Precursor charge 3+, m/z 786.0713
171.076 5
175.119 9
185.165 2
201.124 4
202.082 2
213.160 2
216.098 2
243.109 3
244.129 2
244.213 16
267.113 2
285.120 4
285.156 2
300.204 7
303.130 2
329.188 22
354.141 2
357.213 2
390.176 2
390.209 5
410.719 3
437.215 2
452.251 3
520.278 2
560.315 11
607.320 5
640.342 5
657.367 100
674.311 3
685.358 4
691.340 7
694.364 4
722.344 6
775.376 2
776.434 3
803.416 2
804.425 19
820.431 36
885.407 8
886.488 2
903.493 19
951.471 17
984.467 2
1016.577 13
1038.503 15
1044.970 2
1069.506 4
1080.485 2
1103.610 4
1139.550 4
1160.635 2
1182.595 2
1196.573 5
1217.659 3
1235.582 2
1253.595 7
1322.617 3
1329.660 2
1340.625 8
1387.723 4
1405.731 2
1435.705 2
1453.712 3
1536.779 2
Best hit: KDLYGNIVLSGGTSMYPGINTR
Est. probability: 0.99
Modifications: none
Elemental formula: C103H166N28O33S
Intensity explained: 82%
Backbone bonds with an ion: 17 of 21
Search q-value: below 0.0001
Neutral mass: 2355.192 Da
Order not shown by the fragments: K1-D2, G5-N6, G18-I19, N20-T21
Annotated peaks: [(175.119, "y1"), (185.165, "int(IV-CO)"), (201.124, "int(LS)"), (202.082, "int(SGG)"), (213.160, "int(IV)"), (216.098, "int(NT)"), (244.129, "b2"), (285.156, "int(GNI)"), (303.130, "int(SGGT)"), (329.188, "y6++"), (357.213, "b3"), (390.209, "y3"), (410.719, "y7++"), (452.251, "b8++"), (520.278, "b4"), (560.315, "y5"), (640.342, "y6-NH3"), (657.367, "y6"), (674.311, "b6-NH3"), (691.340, "b6"), (694.364, "b14-H2O++"), (776.434, "a7"), (804.425, "b7"), (820.431, "y7"), (903.493, "b8"), (951.471, "y8"), (1016.577, "b9"), (1038.503, "y9"), (1103.610, "b10"), (1139.550, "y10"), (1160.635, "b11"), (1196.573, "y11"), (1217.659, "b12"), (1235.582, "y12-H2O"), (1253.595, "y12"), (1322.617, "y13-H2O"), (1340.625, "y13"), (1387.723, "b14-H2O"), (1405.731, "b14"), (1435.705, "y14-H2O"), (1453.712, "y14"), (1536.779, "b15")]

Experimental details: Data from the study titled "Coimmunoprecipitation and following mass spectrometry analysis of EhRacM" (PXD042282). The biological material was derived from Entamoeba histolytica HM-1:IMSS. Sample details: strain: HM-1:IMSS; material: trophozoites; genotype: empty vector (pEhEx-HA mock); treatment: DSP crosslinking; medium: BIS medium; extract: anti-HA co-immunoprecipitation eluate. The enzyme used for digestion was trypsin. Instrument: Orbitrap Fusion Lumos.